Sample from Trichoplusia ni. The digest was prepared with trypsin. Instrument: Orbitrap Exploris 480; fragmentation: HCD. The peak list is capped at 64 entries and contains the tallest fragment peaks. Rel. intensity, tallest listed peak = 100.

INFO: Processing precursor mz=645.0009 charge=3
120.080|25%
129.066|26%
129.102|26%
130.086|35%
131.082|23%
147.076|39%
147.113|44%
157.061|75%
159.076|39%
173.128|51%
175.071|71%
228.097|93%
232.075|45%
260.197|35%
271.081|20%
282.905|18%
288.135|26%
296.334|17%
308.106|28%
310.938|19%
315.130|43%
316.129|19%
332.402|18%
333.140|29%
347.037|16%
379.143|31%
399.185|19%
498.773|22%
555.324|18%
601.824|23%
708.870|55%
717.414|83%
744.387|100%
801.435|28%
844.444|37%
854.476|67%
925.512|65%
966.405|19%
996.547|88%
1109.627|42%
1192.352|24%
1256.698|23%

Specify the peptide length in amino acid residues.
It contains 19 residues.

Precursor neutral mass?
The m/z less the proton mass (1.00728), all multiplied by 3, is 1931.981 Da.

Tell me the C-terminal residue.
K = lysine.

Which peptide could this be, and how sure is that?
SSASIAC[+57.0215]FLAAHGADLTIK
Conf.: very strong, 99%

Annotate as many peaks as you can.
* 120.08 = immonium F
* 129.07 = internal GA
* 129.10 = y1-H2O
* 130.09 = y1-NH3
* 131.08 = internal SA-CO
* 147.08 = a2
* 147.11 = y1
* 157.06 = b2-H2O
* 159.08 = internal SA
* 175.07 = b2
* 228.10 = b3-H2O
* 232.08 = internal AC[+57.0215]
* 260.20 = y2
* 308.11 = internal C[+57.0215]F
* 315.13 = b4-H2O
* 333.14 = b4
* 379.14 = internal AC[+57.0215]F
* 498.77 = y10 2+
* 555.32 = y11 2+
* 708.87 = y13 2+
* 717.41 = y7
* 744.39 = y14 2+
* 844.44 = y16 2+
* 854.48 = y8
* 925.51 = y9
* 996.55 = y10
* 1109.63 = y11
* 1256.70 = y12

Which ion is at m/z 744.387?
m/z 744.387 corresponds to y14 2+, i.e. the last 14 residues (ACFLAAHGADLTIK), charge 2+.